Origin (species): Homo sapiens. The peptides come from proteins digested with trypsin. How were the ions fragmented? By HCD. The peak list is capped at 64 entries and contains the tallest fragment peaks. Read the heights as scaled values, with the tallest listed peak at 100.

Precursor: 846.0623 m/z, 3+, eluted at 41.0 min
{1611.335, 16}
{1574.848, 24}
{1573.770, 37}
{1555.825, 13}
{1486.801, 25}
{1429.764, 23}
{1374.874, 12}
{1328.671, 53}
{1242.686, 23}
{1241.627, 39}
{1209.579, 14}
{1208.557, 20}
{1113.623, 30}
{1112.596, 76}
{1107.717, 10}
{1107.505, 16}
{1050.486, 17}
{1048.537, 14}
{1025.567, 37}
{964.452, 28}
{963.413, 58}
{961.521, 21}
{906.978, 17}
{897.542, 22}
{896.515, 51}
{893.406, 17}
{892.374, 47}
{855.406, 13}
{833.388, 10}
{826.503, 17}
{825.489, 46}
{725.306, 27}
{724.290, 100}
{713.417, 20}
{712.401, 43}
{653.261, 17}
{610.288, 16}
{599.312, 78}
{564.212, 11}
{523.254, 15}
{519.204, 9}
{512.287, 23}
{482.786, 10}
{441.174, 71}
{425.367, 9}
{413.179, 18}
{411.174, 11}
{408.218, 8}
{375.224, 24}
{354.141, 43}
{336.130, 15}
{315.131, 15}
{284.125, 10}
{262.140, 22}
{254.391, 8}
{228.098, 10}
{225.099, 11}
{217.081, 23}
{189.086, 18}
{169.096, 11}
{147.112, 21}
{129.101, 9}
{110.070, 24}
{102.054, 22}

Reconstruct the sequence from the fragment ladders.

Precursor m/z = 846.0623, charge = 3+, neutral mass = 2535.165 Da.

y series, read from the C-terminus, starting from water plus a proton (19.018):
y1 147.112: +128.094 = K
y2 262.140: +115.028 = D
y3 375.224: +113.084 = L/I
y4 512.287: +137.063 = H
y5 599.312: +87.025 = S
y6 712.401: +113.089 = L/I
y7 825.489: +113.088 = L/I
y8 896.515: +71.026 = A
y9 1025.567: +129.052 = E
y10 1112.596: +87.029 = S
y11 1241.627: +129.031 = E
y12 1328.671: +87.044 = S
y ion 1573.770: +245.099 = a gap that fits M + N (order open)
Interval from the last y ion to the full peptide (MH+): 962.40 = a gap (residues unknown)

Here is the b series, read from the N-terminus and starting from a proton (1.007):
b2 217.081: +216.074 = a gap that fits D + T, or E + S (order open)
b3 354.141: +137.060 = H
b4 441.174: +87.033 = S
b6 653.261: +212.087 = a gap that fits D + P (order open)
b7 724.290: +71.029 = A
b9 892.374: +168.084 = a gap that fits A + P (order open)
b10 963.413: +71.039 = A

So far the sequence reads [216.074 Da]HS[212.087 Da]A[168.084 Da]A[245.099 Da]SESEALLSHLDK, with masses in place of the unread parts. Any L could be I.

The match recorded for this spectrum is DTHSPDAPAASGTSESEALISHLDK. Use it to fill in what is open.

DT accounts for the 216.074 gap (calc. 216.075).
PD accounts for the 212.087 gap (calc. 212.080).
PA accounts for the 168.084 gap (calc. 168.090).
SGT accounts for the 245.099 gap (calc. 245.101).
The whole peptide comes to 2535.173 Da, against 2535.165 measured.

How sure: 99%
Assigned peaks: 102.05: immonium E; 110.07: immonium H; 129.10: y1-H2O; 147.11: y1; 169.10: AP internal; 189.09: a2; 217.08: b2; 225.10: HS internal; 262.14: y2; 284.13: PDA internal; 336.13: b3-H2O; 354.14: b3; 375.22: y3; 411.17: b8^2+; 413.18: a4; 441.17: b4; 512.29: y4; 523.25: PDAPAA internal; 599.31: y5; 653.26: b6; 712.40: y6; 724.29: b7; 825.49: y7; 892.37: b9; 896.52: y8; 963.41: b10; 1025.57: y9; 1112.60: y10; 1241.63: y11; 1328.67: y12; 1573.77: y15